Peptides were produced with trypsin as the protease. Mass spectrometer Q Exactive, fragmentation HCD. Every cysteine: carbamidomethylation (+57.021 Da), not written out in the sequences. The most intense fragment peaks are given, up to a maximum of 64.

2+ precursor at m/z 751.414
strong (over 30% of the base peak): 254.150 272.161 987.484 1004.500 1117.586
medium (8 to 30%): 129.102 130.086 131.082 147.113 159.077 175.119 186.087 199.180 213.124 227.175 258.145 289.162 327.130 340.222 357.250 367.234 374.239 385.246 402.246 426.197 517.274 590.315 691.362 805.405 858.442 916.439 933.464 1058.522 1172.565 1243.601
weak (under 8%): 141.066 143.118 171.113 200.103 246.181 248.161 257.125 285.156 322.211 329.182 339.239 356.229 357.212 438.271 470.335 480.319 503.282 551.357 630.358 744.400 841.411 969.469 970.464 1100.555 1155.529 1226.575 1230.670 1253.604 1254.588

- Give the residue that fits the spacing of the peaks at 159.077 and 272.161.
  It works out to 113.084, which fits leucine or isoleucine (L/I) (residue mass 113.084).

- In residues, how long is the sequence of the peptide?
  14 amino acid residues.

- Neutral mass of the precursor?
  M = (m/z − 1.00728) × 2 = 1500.813 Da.

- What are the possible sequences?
  GTLLLAQNTSEQVK (99%)

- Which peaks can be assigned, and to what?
  y1-H2O 129.102, y1-NH3 130.086, a2 131.082, b2-H2O 141.066, y1 147.113, b2 159.077, internal LL-CO 199.180, internal AQ 200.103, internal LL 227.175, y2 246.181, b3-H2O 254.150, b3 272.161, y3-H2O 356.229, y3-NH3 357.212, a4 357.250, b4-H2O 367.234, y3 374.239, b4 385.246, b5-H2O 480.319, y4 503.282, b6-H2O 551.357, y5 590.315, y6 691.362, y7 805.405, y8-NH3 916.439, y8 933.464, y9 1004.500, y10-NH3 1100.555, y10 1117.586, y11 1230.670
Likely co-fragmented peptide: SAVANAENNLDLNR (2+, m/z 750.87): y1 175.119, b3 258.145, y2 289.162, b4 329.182, y3 402.246, y4 517.274, y5 630.358, y6 744.400, y7 858.442, y8 987.484, y9 1058.522, y10 1172.565, y11 1243.601